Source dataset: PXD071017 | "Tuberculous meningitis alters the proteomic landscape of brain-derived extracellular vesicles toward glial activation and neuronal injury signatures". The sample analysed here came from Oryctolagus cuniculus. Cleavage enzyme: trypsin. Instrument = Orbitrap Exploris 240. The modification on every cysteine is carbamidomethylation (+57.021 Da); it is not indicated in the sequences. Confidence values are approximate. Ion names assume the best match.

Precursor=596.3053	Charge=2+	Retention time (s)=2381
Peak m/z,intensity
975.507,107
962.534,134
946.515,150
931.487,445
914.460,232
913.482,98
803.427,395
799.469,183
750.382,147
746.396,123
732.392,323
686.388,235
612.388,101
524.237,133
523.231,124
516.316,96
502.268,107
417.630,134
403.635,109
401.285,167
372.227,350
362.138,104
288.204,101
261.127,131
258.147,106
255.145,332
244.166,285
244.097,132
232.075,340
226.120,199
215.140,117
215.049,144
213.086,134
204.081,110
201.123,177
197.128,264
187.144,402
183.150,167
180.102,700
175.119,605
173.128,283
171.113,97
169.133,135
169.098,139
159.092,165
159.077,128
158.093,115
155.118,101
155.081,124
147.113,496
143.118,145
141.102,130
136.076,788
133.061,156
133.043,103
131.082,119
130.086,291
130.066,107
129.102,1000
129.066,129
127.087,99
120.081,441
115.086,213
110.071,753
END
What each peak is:
* 175.119 = y1 +R
* 288.204 = y2 +L
* 401.285 = y3 +L
* 516.316 = y4 +D
* 732.392 = y6 +SE
* 803.427 = y7 +A
* 931.487 = y8 +Q
* 261.127 = b2 +LM(ox)
* 158.093 = y1-NH3
* 913.482 = y8-H2O
* 914.460 = y8-NH3
* 197.128 = b2-CH4SO
Rank 1: LM(ox)QASEDLLR
Certainty: high
Calculated monoisotopic mass: 1190.5965 Da; Error: -0.4 ppm; Explained intensity: 20%; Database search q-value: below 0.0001; Protein: Nucleoside diphosphate kinase (NME1, G1U7U3); Residues the ladder does not order: L1-M2, S5-E6
Probably co-isolated: ACYLSINPQK, 2+, precursor 597.30. Ions: y1 147.113, b2 232.075, y3 372.227, y6 686.388, y7 799.469, y8 962.534